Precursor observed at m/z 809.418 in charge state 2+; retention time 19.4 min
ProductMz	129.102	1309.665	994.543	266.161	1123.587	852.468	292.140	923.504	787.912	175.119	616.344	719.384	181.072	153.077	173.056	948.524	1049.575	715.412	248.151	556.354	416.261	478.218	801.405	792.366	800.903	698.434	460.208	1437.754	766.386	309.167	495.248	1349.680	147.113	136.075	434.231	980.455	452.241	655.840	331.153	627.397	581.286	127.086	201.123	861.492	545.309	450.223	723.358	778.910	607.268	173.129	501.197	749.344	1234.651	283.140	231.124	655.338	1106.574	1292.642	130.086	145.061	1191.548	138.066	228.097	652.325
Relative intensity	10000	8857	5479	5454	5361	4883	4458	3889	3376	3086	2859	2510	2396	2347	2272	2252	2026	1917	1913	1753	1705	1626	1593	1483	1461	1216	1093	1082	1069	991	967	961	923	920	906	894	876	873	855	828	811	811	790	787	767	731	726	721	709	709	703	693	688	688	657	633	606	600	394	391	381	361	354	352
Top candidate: [+43.0058]-HKWEAAHVAEQLR 0.99
Theoretical neutral mass: 1616.8172 Da; Matched intensity: 54%; Cleavages seen: 11 of 12; Order not fixed by the main ion series: Q11-L12
Fragment annotation:
175.119	y1
416.261	y3
545.309	y4
616.344	y5
715.412	y6
852.468	y7
923.504	y8
994.543	y9
1123.587	y10
1309.665	y11
655.338	y11 2+
1437.754	y12
719.384	y12 2+
181.072	b1
309.167	b2
495.248	b3
1292.642	y11-NH3
292.140	b2-NH3
478.218	b3-NH3
607.268	b4-NH3
749.344	b6-NH3
153.077	a1
800.903	precursor-NH3 2+
655.840	y11 2+ isotope
801.405	precursor-NH3 2+ isotope

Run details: Sample species: Homo sapiens. Sample conditions: material: lung tissue; clinical group: lung squamous cell carcinoma tumor; method: label-free LC-MS/MS, Q Exactive, basic reversed-phase fractionation; fraction: bRPLC fraction 03. Fragmented using HCD.